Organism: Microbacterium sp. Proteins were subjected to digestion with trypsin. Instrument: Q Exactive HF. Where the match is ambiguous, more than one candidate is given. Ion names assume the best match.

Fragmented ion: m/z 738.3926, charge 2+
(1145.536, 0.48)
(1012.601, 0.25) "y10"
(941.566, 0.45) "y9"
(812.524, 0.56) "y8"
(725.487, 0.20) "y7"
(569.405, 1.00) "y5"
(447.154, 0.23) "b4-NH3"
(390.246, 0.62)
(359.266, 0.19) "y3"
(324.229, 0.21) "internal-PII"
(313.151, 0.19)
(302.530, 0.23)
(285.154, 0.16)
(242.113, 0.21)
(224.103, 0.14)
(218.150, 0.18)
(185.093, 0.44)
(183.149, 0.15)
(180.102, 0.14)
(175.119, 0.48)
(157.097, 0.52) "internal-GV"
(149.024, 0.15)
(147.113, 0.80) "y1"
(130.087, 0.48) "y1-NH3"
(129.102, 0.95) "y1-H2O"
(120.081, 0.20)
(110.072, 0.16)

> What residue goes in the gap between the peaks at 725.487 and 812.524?
The gap is 87.037, which matches serine (S), residue mass 87.032.

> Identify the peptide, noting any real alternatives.
#1 QSTM[Oxidation]AESGVPIIVK (99%)

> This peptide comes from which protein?
Aspartate aminotransferase family protein (NMQ05_13265, A0ACD4B3P0, Microbacterium maritypicum), residues 28 to 41 (not unique: other genes encoding it, 2).